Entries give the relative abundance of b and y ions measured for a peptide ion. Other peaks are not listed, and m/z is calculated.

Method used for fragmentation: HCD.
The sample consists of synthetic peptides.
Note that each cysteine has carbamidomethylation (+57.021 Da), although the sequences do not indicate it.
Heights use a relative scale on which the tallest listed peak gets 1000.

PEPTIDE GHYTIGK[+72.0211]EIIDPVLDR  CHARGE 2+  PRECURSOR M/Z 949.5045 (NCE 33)
<pre>
#1 [599.35:1000] y5
#2 [195.09:443] b2
#3 [1326.73:404] y11
#4 [358.15:249] b3
#5 [459.20:175] b4
#6 [1540.86:173] y13
#7 [175.12:156] y1
#8 [1439.81:134] y12
#9 [1069.59:123] y9
#10 [1703.92:110] y14
#11 [940.55:76] y8
#12 [1269.70:68] y10
#13 [714.38:66] y6
#14 [827.46:64] y7
#15 [958.46:60] b8
#16 [829.42:56] b7
#17 [572.28:47] b5
#18 [1299.66:45] b11
#19 [1071.55:37] b9
#20 [629.30:36] b6
#21 [403.23:25] y3
#22 [1184.63:22] b10
#23 [290.15:21] y2
#24 [920.99:6] y15 2+
#25 [635.36:5] y10 2+
#26 [502.30:5] y4
</pre>

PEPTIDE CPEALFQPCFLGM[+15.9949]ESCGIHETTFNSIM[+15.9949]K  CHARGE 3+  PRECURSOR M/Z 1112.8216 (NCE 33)
<pre>
#1 [294.15:1000] y2
#2 [147.11:582] y1
#3 [1223.57:494] y10
#4 [494.26:295] y4
#5 [856.42:271] y7
#6 [608.31:254] y5
</pre>

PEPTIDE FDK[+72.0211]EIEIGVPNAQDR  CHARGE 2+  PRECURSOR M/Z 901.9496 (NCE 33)
<pre>
#1 [700.34:1000] y6
#2 [856.43:866] y8
#3 [175.12:810] y1
#4 [1098.55:384] y10
#5 [969.51:370] y9
#6 [463.22:347] b3
#7 [1211.64:296] y11
#8 [592.26:252] b4
#9 [1340.68:97] y12
#10 [799.41:94] y7
#11 [705.35:84] b5
</pre>

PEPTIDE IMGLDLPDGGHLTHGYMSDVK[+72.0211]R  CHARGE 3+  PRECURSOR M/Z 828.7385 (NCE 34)
<pre>
#1 [921.43:1000] y16 2+
#2 [1027.49:501] y8
#3 [815.39:413] y14 2+
#4 [1265.59:404] y10
#5 [302.15:353] b3
#6 [1164.55:325] y9
#7 [474.30:310] y3
#8 [1120.54:277] y20 2+
#9 [1035.49:271] y18 2+
#10 [977.98:265] y17 2+
#11 [245.13:244] b2
#12 [1378.68:199] y11
#13 [807.40:185] y6
#14 [175.12:168] y1
#15 [530.26:140] b5
#16 [970.47:122] y7
#17 [758.37:110] y12 2+
#18 [786.88:97] y13 2+
#19 [969.47:96] b10
#20 [872.91:80] y15 2+
#21 [1841.86:71] y16
#22 [1092.03:61] y19 2+
#23 [1629.78:55] y14
#24 [676.36:52] y5
#25 [582.78:41] y9 2+
</pre>

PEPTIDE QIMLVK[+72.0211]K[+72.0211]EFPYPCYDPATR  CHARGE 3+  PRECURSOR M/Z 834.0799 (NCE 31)
<pre>
#1 [444.26:1000] y4
#2 [722.35:170] y6
#3 [785.46:158] b6
#4 [585.34:131] b5
#5 [242.15:118] b2
#6 [1114.62:111] b8
#7 [373.19:109] b3
#8 [486.27:93] b4
#9 [175.12:58] y1
#10 [1261.69:55] b9
#11 [985.58:50] b7
#12 [559.28:40] y5
#13 [493.29:34] b7 2+
#14 [631.35:28] b9 2+
#15 [222.63:24] y4 2+
#16 [557.81:16] b8 2+
#17 [679.87:10] b10 2+
#18 [393.23:5] b6 2+
#19 [276.17:5] y2
</pre>

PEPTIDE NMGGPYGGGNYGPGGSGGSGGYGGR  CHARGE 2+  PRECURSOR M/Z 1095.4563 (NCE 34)
<pre>
#1 [1122.49:1000] y14
#2 [1065.47:821] y13
#3 [1285.56:391] y15
#4 [1570.66:383] y19
#5 [1513.64:251] y18
#6 [767.34:216] y9
#7 [911.40:199] y11
#8 [854.38:162] y10
#9 [1456.62:143] y17
#10 [289.16:140] y3
#11 [246.09:118] b2
#12 [968.42:115] y12
#13 [566.27:110] y6
#14 [1399.60:107] y16
#15 [653.30:90] y7
#16 [509.25:86] y5
#17 [175.12:70] y1
#18 [1733.73:66] y20
#19 [710.32:62] y8
#20 [232.14:57] y2
#21 [915.89:53] y21 2+
#22 [452.23:51] y4
#23 [360.13:49] b4
#24 [303.11:48] b3
#25 [1830.78:41] y21
#26 [1944.82:38] y23
#27 [533.24:32] y13 2+
#28 [1068.42:26] b11
#29 [791.31:24] b9
#30 [620.25:22] b6
#31 [785.84:21] y19 2+
</pre>

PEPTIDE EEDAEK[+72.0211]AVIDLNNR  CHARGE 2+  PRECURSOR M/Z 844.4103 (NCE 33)
<pre>
#1 [914.51:1000] y8
#2 [843.47:750] y7
#3 [744.40:599] y6
#4 [1114.62:534] y9
#5 [516.29:459] y4
#6 [631.32:439] y5
#7 [1243.66:247] y10
#8 [175.12:229] y1
#9 [445.16:168] b4
#10 [289.16:139] y2
#11 [1314.70:138] y11
#12 [403.20:116] y3
#13 [374.12:110] b3
#14 [1429.73:109] y12
#15 [259.09:77] b2
</pre>